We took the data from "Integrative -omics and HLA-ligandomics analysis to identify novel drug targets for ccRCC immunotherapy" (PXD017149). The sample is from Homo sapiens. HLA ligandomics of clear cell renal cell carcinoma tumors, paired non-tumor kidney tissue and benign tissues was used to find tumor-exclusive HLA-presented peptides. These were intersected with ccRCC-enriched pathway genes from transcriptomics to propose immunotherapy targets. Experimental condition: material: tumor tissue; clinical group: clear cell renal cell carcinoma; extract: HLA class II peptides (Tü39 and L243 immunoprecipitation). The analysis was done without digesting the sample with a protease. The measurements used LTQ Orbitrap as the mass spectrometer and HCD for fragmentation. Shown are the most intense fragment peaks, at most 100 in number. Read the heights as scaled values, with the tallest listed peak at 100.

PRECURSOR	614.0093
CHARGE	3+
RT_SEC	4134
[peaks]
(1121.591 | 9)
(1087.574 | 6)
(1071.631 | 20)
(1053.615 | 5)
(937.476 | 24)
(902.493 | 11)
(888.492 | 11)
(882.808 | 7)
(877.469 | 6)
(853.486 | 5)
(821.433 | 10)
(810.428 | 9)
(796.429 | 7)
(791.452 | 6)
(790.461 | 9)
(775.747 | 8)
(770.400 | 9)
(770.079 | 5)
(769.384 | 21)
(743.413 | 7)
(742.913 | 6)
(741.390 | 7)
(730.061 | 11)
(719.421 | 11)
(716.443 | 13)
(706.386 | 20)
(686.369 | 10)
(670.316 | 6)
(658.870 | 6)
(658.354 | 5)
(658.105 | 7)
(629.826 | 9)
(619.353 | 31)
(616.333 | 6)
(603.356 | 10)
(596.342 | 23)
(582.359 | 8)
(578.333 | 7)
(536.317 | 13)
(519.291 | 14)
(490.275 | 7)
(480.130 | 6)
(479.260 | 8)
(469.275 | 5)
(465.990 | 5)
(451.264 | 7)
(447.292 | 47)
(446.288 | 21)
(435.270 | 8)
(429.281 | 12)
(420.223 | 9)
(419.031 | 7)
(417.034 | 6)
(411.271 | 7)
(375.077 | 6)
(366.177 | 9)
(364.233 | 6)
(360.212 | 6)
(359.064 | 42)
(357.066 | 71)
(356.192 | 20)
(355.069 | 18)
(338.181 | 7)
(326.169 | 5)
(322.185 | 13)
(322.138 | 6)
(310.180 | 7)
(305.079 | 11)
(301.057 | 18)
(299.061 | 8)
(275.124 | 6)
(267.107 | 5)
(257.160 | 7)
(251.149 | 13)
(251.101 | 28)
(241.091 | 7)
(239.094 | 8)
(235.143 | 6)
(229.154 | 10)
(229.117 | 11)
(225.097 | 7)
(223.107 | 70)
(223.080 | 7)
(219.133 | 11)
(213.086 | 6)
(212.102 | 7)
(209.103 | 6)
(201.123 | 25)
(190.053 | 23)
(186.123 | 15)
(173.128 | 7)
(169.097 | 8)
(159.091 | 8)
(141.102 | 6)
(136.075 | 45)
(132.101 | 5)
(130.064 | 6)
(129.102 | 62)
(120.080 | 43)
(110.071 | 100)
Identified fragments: 110.071 = H immonium; 223.107 = a2; 136.075 = Y immonium; 251.101 = b2; 201.123 = y2-H2O; 937.476 = b9; 769.384 = b7; 1071.631 = y10; 356.192 = y3; 536.317 = y10++; 322.185 = int(IAH); 719.421 = y6; 219.133 = y2; 603.356 = int(PAIAHL); 686.369 = b13++; 420.223 = int(YAGK); 790.461 = y7; 1121.591 = b11; 629.826 = b12++; 582.359 = y5; 435.270 = int(IAHL); 257.160 = int(AGK); 451.264 = y4-H2O; 743.413 = b14++ 13C; 338.181 = y3-H2O; 490.275 = int(PAIAH); 741.390 = a7; 360.212 = y6++; 322.138 = b3; 364.233 = int(HLI); 670.316 = b6; 235.143 = y4++; 742.913 = b14++; 132.101 = y1; 469.275 = y4; 1053.615 = y10-H2O
Potential peptides: {"SYAGKYVPAIAHLIHSL": "firm"}
Matched intensity: 41%